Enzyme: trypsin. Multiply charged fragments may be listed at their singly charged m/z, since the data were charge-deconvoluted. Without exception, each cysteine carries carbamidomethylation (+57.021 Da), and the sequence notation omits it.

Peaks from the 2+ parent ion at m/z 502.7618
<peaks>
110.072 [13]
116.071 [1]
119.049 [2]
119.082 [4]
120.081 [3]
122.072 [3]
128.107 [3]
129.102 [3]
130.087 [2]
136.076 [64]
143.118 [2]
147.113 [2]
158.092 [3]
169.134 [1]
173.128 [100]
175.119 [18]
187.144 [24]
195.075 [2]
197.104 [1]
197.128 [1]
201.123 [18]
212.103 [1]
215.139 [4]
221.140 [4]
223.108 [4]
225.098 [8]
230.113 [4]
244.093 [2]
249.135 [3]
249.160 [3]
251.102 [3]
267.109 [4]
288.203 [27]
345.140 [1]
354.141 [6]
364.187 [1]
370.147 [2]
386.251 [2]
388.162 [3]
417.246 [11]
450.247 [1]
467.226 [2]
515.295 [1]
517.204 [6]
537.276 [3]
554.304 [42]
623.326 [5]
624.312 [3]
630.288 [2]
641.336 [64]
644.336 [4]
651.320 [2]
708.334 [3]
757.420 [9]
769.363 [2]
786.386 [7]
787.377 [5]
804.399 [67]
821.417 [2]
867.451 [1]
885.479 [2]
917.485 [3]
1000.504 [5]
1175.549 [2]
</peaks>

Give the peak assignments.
[(110.07, "H immonium"), (136.08, "Y immonium"), (158.09, "y1-NH3"), (173.13, "a2"), (175.12, "y1"), (197.10, "SH-CO internal"), (201.12, "b2"), (223.11, "YS-CO internal"), (225.10, "SH internal"), (251.10, "YS internal"), (267.11, "HE internal"), (288.20, "y2"), (354.14, "SHE internal"), (364.19, "b3"), (388.16, "YSH internal"), (417.25, "y3"), (467.23, "SHEI internal"), (517.20, "YSHE internal"), (537.28, "y4-NH3"), (554.30, "y4"), (623.33, "y5-H2O"), (624.31, "y5-NH3"), (641.34, "y5"), (786.39, "y6-H2O"), (787.38, "y6-NH3"), (804.40, "y6"), (917.49, "y7")]

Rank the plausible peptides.
SLYSHEIR
Chance of being right: 0.99